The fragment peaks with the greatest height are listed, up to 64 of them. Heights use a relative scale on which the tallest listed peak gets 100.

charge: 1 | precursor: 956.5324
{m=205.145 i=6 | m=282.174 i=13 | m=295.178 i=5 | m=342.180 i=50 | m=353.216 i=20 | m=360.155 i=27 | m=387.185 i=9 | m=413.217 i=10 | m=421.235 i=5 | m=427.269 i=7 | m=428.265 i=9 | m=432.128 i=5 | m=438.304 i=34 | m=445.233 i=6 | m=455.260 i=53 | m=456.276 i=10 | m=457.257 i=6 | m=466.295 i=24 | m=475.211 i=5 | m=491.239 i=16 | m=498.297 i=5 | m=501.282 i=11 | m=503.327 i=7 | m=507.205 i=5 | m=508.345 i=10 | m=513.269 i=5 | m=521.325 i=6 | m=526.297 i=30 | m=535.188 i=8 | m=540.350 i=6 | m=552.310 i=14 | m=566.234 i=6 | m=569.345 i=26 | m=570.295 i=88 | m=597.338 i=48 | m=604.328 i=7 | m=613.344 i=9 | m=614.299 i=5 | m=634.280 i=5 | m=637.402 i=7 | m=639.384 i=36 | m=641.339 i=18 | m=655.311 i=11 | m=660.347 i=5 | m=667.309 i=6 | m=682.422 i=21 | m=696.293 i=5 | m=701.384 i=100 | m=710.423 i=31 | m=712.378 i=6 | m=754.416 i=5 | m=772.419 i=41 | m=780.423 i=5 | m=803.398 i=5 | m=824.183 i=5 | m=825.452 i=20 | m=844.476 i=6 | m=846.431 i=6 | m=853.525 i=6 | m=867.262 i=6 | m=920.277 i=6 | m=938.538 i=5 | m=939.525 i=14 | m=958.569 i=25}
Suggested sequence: LAAPIMLDL - almost certain, 99%
Modifications: none | Monoisotopic mass: 955.5412 Da | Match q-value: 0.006
Marked peaks: 491.239 y4 | 604.328 y5 | 701.384 y6 | 772.419 y7 | 353.216 b4 | 466.295 b5 | 597.338 b6 | 710.423 b7 | 825.452 b8 | 754.416 y7-H2O | 438.304 a5 | 569.345 a6 | 682.422 a7 | 938.538 precursor-H2O | 939.525 precursor-NH3 | 282.174 int(API) | 342.180 int(PIM) | 360.155 int(MLD) | 413.217 int(APIM) | 455.260 int(PIML) | 570.295 int(PIMLD)

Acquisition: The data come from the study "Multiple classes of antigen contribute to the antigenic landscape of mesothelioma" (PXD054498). The material is from Homo sapiens. The peptides were not produced by a protease digestion step. Instrument | Bruker Daltonics timsTOF series.